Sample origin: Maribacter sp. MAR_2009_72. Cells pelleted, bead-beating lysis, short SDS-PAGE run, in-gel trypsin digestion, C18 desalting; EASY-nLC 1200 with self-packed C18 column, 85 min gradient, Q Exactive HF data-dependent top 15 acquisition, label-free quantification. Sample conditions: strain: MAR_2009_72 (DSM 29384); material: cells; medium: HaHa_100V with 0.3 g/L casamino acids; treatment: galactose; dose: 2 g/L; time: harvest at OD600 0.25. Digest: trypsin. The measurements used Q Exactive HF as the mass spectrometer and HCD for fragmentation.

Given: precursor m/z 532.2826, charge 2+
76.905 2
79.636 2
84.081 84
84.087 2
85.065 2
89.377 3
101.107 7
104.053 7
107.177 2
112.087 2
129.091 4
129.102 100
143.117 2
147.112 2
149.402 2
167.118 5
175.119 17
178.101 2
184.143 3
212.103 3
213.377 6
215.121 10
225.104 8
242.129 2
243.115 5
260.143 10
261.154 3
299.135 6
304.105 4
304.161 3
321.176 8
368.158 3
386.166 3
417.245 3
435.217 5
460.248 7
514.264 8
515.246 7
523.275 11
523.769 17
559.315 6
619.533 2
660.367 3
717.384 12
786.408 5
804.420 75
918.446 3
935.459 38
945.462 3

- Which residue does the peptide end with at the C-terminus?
  Arginine, i.e. R.

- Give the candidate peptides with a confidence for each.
  1. KMSGTVGVER: 99%

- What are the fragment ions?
  84.081 imm(K-NH3) | 804.420 y(8) | 935.459 y(9) | 523.769 precursor-NH3++ | 175.119 y(1) | 717.384 y(7) | 523.275 precursor-H2O++ | 260.143 b(2) | 460.248 y(4) | 101.107 a(1) | 104.053 imm(M) | 559.315 y(5) | 786.408 y(8)-H2O | 243.115 b(2)-NH3 | 660.367 y(6) | 918.446 y(9)-NH3 | 304.161 y(2) | 112.087 imm(R-NH3) | 242.129 b(2)-H2O

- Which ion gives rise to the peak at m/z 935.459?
  The peak at m/z 935.459 is assigned to y(9), which represents the last 9 residues (MSGTVGVER), charge 1+.

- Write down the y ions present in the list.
  y1, y2, y4, y5, y6, y7, y8 and y9.